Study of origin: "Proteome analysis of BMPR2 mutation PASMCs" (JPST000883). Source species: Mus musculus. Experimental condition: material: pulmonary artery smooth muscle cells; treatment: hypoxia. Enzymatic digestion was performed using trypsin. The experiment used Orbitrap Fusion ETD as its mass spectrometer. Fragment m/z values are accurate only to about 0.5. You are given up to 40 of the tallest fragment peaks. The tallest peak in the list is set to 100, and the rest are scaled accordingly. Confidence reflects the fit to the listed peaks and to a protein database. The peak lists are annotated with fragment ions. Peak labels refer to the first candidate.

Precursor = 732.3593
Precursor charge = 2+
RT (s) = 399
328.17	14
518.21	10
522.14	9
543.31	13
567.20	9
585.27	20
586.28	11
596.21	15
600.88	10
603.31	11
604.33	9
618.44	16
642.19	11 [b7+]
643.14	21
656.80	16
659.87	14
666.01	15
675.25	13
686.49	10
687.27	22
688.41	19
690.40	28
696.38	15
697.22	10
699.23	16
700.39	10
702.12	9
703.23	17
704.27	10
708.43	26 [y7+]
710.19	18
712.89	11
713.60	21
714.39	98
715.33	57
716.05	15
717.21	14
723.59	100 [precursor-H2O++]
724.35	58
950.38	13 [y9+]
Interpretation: QGSAAVQNGPAGHNR
Confidence: highly likely
Mods: none
Molecular formula: C58H94N24O21
Error: +1.0 ppm
Intensity explained: 18%
Bond coverage: 3 of 14
Protein match: Raftlin (Rftn1, Q6A0D4)
Protein positions: 514-528
Species: Mus musculus